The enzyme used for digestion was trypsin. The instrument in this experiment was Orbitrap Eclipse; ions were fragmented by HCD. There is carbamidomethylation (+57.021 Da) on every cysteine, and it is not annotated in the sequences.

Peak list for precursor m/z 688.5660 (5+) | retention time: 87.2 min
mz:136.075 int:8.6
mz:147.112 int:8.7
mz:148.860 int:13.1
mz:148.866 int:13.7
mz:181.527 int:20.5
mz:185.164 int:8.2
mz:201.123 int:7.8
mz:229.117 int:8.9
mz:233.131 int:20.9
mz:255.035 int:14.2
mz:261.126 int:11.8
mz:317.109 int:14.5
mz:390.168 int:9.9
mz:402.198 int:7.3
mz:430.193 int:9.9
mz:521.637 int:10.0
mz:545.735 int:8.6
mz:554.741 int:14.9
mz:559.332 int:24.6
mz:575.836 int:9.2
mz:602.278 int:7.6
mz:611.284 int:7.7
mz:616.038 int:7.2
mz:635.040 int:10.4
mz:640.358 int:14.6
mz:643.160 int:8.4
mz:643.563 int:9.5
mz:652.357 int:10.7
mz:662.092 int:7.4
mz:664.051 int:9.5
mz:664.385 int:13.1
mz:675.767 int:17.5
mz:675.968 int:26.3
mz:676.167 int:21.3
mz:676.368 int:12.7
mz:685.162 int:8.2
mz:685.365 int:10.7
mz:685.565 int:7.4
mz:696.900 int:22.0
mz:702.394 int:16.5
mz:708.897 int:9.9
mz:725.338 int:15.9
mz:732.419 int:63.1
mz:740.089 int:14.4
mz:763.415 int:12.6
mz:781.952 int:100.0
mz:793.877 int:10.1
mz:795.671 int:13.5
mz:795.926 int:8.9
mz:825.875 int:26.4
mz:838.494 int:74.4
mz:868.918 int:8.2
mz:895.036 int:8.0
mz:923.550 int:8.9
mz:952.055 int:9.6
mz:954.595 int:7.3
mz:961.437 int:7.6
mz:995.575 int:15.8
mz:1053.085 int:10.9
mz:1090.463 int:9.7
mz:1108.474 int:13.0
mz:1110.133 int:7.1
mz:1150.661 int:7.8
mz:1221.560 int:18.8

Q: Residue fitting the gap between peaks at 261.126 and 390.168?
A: The two peaks differ by 129.042; this matches glutamate (E), residue mass 129.043.

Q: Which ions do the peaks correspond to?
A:
- immonium Y, 136.075
- y1, 147.112
- internal-LD-28, 201.123
- internal-LD, 229.117
- a2, 233.131
- b2, 261.126
- internal-DSGG, 317.109
- b3, 390.168
- y14^3+, 521.637
- b9-18^2+, 545.735
- b9^2+, 554.741
- y15^3+, 559.332
- y10^2+, 575.836
- b10-18^2+, 602.278
- b10^2+, 611.284
- y17^3+, 616.038
- y18^3+, 635.040
- y11^2+, 640.358
- y19^3+, 664.051
- y19^3+ isotope, 664.385
- p-64^5+, 675.767
- p-64^5+ isotope, 675.968
- p-64^5+ 2nd isotope, 676.167
- p-64^5+ 3rd isotope, 676.368
- p-17^5+, 685.162
- p-17^5+ isotope, 685.365
- p-17^5+ 2nd isotope, 685.565
- y12^2+, 696.900
- y20^3+, 702.394
- b12^2+, 725.338
- y13^2+, 732.419
- y21^3+, 740.089
- y14^2+, 781.952
- b15^2+, 825.875
- y15^2+, 838.494
- y16^2+, 895.036
- y17^2+, 923.550
- y18^2+, 952.055
- y19^2+, 995.575
- y20^2+, 1053.085
- b9-18, 1090.463
- b9, 1108.474
- y10, 1150.661
- b10, 1221.560

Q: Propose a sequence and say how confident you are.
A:
1) M[Oxidation]LEGPHYYTILDSGGIIVAIEHSSRPINVIK | near certain